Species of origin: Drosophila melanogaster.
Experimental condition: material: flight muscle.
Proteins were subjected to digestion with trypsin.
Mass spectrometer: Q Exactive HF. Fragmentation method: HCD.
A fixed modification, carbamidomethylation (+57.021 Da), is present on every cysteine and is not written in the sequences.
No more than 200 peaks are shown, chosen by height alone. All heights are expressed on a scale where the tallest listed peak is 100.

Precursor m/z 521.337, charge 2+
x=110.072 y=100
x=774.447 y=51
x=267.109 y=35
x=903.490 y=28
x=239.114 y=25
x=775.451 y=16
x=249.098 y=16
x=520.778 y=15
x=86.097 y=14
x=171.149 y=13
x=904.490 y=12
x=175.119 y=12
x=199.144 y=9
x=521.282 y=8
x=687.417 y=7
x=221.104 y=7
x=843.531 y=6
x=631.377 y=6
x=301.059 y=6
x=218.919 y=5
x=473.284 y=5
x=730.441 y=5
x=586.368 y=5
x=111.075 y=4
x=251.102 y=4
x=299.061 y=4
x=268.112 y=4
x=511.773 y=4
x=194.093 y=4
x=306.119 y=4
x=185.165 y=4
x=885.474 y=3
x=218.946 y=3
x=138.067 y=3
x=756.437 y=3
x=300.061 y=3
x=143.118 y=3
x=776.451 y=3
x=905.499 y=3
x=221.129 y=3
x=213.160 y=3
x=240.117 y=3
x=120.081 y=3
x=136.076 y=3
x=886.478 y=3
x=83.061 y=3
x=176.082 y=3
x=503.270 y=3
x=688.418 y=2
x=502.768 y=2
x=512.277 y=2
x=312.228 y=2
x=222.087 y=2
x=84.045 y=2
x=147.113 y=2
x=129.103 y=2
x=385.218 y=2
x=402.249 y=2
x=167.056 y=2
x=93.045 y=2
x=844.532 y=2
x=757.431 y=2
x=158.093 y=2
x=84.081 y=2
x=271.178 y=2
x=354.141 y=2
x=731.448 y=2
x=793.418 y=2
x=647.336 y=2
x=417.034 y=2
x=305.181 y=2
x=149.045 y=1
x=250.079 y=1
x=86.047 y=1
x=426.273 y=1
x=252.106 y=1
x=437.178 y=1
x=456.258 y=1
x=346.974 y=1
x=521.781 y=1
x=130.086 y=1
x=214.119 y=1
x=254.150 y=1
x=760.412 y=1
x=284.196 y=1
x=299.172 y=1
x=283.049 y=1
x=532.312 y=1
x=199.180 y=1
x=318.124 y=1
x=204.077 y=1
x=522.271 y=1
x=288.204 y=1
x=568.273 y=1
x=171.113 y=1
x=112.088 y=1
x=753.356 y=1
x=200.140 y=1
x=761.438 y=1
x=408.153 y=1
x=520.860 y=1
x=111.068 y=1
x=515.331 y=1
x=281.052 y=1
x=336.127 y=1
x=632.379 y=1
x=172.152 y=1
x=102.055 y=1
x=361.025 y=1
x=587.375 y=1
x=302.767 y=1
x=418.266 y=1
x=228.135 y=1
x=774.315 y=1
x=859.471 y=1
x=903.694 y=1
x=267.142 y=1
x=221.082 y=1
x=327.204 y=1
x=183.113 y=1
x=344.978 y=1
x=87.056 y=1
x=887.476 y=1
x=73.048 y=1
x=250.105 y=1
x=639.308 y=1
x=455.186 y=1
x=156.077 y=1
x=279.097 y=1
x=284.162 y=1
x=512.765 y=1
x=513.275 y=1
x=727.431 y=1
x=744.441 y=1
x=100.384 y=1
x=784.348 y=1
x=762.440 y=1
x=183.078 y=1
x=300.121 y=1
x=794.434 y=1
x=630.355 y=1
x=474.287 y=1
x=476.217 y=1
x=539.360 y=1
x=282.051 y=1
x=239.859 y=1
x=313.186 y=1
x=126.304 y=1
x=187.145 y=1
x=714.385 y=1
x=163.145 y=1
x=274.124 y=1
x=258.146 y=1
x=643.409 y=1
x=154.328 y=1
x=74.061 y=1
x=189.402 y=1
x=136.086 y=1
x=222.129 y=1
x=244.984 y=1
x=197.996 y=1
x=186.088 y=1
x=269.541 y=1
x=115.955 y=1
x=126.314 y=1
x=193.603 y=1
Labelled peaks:
84.081 → imm K-17
86.097 → imm L/I
87.056 → imm N
129.103 → y1-18
130.086 → y1-17
147.113 → y1
171.149 → a2
172.152 → a2 iso1
199.144 → b2
258.146 → y5-17(2+)
305.181 → y3
312.228 → b3
418.266 → y4
532.312 → y5
631.377 → y6
632.379 → y6 iso1
730.441 → y7
731.448 → y7 iso1
843.531 → y8
844.532 → y8 iso1
Best hit: VVLVVNIASK (90%)
Mods: none
Calculated monoisotopic mass: 1040.6594 Da
Cleavages seen: 7 of 9
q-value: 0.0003
Measured neutral mass: 1040.659 Da